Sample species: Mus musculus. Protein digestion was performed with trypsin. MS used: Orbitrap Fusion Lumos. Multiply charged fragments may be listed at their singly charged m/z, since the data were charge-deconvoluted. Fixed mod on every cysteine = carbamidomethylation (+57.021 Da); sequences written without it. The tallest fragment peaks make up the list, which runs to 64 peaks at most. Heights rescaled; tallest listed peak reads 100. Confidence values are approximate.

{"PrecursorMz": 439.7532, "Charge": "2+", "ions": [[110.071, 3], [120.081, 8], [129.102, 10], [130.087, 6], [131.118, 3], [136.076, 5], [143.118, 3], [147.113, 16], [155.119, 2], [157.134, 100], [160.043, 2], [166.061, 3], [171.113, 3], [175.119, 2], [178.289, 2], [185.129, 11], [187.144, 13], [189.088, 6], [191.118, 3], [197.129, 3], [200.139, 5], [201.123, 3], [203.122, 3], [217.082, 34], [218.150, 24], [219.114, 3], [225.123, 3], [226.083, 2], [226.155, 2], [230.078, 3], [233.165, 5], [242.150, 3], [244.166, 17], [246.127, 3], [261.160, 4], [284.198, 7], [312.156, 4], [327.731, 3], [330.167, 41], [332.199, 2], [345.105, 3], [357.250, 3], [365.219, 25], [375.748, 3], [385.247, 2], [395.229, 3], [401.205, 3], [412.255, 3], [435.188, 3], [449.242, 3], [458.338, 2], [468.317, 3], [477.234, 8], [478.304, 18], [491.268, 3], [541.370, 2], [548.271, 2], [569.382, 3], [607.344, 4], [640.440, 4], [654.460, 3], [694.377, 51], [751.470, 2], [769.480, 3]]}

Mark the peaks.
147.11	y1 +K
218.15	y2 +A
365.22	y3 +F
478.30	y4 +L
607.34	y5 +E
694.38	y6 +S
185.13	b2 +AI
401.21	b4 +SE
129.10	y1-18
130.09	y1-17
200.14	y2-18
201.12	y2-17
395.23	y7-18^2
157.13	a2
244.17	a3
189.09	internal SE-28
191.12	internal FA-28
217.08	internal SE
219.11	internal FA
233.17	internal LF-28
261.16	internal LF
312.16	internal ISE-18
330.17	internal ISE
332.20	internal LFA
477.23	internal SELF
120.08	imm F

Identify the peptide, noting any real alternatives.
1. AISELFAK - confident, 99%